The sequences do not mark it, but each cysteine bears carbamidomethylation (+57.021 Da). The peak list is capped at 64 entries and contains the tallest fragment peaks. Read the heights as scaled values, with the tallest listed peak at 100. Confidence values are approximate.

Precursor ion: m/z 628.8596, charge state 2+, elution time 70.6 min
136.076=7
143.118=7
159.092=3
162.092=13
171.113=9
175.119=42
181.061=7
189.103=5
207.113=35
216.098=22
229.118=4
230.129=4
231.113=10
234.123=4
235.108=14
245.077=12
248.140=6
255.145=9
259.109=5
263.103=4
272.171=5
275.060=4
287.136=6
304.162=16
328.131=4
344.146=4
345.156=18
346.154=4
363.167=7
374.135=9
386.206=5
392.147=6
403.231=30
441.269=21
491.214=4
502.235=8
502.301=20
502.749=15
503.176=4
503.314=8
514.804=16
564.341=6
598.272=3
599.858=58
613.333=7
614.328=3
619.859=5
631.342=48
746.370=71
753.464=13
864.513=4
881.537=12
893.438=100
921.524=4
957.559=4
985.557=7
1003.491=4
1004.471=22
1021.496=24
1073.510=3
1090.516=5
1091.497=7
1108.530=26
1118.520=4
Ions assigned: 175.119 -> y1+, 272.171 -> y2+, 753.464 -> y7+, 564.341 -> y10++, 985.557 -> b9+, 255.145 -> y2-NH3+, 957.559 -> a9+, 619.859 -> p-H2O++
Proposed sequence: EAFRPISALPR - highly likely, 90%
Error: +0.7 ppm; Share of listed intensity explained: 10%; Backbone bonds with an ion: 4 of 10; Precursor neutral mass: 1255.705 Da; Stretches of unproven order: A2-R4, P5-L9
Likely also present: FSQFDEVVER, charge 2, m/z 628.30; its peaks: 235.108 -> b2+, 304.162 -> y2+, 363.167 -> b3+, 403.231 -> y3+, 502.301 -> y4+, 631.342 -> y5+, 746.370 -> y6+, 893.438 -> y7+, 1021.496 -> y8+, 1108.530 -> y9+

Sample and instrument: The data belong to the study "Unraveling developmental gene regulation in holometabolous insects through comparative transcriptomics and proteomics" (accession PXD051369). Sample origin: Bombyx mori. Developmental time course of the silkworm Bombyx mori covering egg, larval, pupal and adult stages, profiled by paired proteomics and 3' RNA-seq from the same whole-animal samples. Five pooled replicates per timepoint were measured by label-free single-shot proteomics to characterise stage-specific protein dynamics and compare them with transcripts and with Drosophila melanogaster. Proteins were cut into peptides with trypsin. The instrument in this experiment was Orbitrap Exploris 480; ions were fragmented by HCD.